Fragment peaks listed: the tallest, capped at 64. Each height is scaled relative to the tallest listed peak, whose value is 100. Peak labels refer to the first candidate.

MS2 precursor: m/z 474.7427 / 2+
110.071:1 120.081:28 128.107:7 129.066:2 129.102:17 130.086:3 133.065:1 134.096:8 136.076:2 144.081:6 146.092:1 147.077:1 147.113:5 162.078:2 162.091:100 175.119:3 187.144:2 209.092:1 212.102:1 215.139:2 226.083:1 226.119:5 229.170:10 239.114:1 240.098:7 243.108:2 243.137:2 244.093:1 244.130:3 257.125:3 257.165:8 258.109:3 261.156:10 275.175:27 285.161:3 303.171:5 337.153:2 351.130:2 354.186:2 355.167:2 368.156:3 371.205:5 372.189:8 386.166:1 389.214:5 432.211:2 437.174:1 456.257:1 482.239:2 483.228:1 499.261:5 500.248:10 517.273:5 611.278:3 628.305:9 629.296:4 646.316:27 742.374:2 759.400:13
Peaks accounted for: y1 +K = 147.11, y2 +N = 261.16, y3 +Q = 389.21, y4 +Q = 517.27, y5 +E = 646.32, y6 +L = 759.40, b2 +(ac)-FL = 303.17, b3 +E = 432.21, y1-H2O = 129.10, y1-NH3 = 130.09, y2-NH3 = 244.13, y3-H2O = 371.21, y3-NH3 = 372.19, y4-H2O = 499.26, y4-NH3 = 500.25, y5-H2O = 628.31, y6-NH3 = 742.37, b2-H2O = 285.16, a1 = 162.09, a2 = 275.18, int. EQ-H2O = 240.10, int. QN = 243.11, int. QQ = 257.13, int. EQ = 258.11, int. EQQ-H2O = 368.16, int. EQQ = 386.17, immonium F = 120.08
Candidate: (ac)-FLEQQNK
Certainty: 85%
Other candidates: something unlisted, probability 15%
PTMs: acetylation on the N-terminus; Elemental formula: C42H65N11O14; Error: -0.4 ppm; Explained intensity: 78%; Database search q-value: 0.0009; Neutral mass: 947.471 Da; Residues whose order the peaks leave open: none

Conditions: Sample from Homo sapiens. Experimental condition: material: integrin adhesion complexes from keratinocytes; time: 72 h culture; extract: DTBP-crosslinked integrin adhesion complex isolation, in-gel trypsin digestion. For digestion, trypsin was used. The measurements were made on Q Exactive HF.